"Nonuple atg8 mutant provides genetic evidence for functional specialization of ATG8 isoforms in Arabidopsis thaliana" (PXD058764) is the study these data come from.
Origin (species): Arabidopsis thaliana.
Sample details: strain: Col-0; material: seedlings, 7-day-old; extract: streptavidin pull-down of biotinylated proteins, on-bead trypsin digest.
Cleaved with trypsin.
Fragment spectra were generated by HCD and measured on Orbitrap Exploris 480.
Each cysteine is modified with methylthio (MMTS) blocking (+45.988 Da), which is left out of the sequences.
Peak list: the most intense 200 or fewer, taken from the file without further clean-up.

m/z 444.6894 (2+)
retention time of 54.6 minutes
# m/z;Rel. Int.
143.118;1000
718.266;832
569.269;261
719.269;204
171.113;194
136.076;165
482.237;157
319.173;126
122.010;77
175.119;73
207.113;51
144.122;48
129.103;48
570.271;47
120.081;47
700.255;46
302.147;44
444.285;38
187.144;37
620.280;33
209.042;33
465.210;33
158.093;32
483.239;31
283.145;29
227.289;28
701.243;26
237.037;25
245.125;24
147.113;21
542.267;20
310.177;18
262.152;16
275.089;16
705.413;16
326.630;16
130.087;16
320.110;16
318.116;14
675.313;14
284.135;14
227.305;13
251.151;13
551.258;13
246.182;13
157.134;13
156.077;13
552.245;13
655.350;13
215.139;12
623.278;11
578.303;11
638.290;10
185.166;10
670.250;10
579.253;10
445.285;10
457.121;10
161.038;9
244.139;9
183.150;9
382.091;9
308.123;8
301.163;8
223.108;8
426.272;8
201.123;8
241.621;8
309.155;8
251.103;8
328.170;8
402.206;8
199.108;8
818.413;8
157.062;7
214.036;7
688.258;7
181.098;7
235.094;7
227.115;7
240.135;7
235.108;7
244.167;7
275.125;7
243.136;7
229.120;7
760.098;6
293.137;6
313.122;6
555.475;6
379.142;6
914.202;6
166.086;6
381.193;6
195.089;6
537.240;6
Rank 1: GICSYGSR (99%)
PTMs: only the fixed ones | Theoretical neutral mass: 887.3630 Da | Error: +1.4 ppm | Bond coverage: 6 of 7 | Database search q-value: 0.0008 | Neutral mass: 887.364 Da | Order taken from the database: G1-I2
Interpreted peaks:
y1 +R 175.119
y2 +S 262.152
y3 +G 319.173
y4 +Y 482.237
y4++ 241.621
y5 +S 569.269
y6 +C 718.266
b2 +GI 171.113
b3 +C 320.110
y1-NH3 158.093
y2-H2O 244.139
y2-NH3 245.125
y3-H2O 301.163
y3-NH3 302.147
y4-NH3 465.210
y5-H2O 551.258
y5-NH3 552.245
y6-H2O 700.255
y6-NH3 701.243
a2 143.118
internal-CS-CO 209.042
internal-SY-CO 223.108
internal-CS 237.037
internal-SY 251.103
internal-SYG 308.123
internal-CSYG 457.121
immonium Y 136.076
a2 M+1 144.122
y4 M+1 483.239
y5 M+1 570.271
y6 M+1 719.269